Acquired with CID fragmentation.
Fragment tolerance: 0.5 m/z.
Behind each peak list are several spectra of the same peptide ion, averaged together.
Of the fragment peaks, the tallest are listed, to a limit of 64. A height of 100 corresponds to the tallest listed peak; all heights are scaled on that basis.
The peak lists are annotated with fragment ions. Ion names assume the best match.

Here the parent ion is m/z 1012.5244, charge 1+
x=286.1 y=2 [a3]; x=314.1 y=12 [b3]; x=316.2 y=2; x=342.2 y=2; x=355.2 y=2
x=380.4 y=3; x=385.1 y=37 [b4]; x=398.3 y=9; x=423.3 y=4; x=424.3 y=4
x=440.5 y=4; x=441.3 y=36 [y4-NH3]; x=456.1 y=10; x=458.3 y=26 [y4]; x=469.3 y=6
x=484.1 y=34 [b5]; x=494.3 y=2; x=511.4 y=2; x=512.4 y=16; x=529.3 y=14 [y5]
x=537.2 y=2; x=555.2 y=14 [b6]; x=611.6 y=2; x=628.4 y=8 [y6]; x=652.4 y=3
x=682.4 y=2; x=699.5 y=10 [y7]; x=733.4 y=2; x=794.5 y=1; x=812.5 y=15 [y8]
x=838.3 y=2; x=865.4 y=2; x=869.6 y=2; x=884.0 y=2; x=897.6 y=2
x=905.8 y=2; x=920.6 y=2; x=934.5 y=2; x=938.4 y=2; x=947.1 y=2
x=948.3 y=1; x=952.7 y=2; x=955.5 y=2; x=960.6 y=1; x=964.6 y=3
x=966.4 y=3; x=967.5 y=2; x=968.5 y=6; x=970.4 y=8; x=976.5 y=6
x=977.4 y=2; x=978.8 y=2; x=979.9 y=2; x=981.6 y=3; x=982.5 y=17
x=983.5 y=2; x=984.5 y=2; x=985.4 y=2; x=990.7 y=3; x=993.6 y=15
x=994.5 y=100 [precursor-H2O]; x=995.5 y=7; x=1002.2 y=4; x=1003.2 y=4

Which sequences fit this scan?
- C(+39.99)GIAVAPVSR (confidence 0.99)